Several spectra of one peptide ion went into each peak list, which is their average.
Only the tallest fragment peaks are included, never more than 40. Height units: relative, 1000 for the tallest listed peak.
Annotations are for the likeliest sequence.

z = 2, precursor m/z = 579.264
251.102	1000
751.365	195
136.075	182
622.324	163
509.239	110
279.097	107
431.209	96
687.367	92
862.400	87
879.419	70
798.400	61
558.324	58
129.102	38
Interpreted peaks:
129.10: y1-H2O
136.08: immonium Y
251.10: a2
279.10: b2
431.21: y7-H2O^2+
509.24: y4
558.32: y5-CH4SO
622.32: y5
687.37: y6-CH4SO
751.37: y6
862.40: y7-NH3
879.42: y7
Likeliest peptide: DYQELM(ox)NTK 75% or other 25%

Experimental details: The sample was prepared from Homo sapiens. Ions fragmented via HCD.